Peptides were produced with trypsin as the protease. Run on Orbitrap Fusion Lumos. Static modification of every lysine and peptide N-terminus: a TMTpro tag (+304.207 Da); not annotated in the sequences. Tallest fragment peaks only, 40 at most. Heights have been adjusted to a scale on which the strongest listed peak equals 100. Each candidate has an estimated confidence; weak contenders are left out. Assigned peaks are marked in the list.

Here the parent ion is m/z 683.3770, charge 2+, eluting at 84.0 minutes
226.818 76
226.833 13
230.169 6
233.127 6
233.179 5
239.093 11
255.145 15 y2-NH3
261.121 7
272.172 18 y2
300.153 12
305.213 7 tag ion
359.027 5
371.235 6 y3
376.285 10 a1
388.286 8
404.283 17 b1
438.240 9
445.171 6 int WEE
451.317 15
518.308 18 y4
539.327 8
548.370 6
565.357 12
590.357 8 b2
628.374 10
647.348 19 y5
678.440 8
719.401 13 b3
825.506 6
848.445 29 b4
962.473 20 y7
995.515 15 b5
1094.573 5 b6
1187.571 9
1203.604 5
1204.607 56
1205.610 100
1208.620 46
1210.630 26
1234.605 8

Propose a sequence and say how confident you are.
VWEEFVPR
Match confidence: very strong, 99%
Lower-ranked matches: none

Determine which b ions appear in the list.
b1, b2, b3, b4, b5 and b6.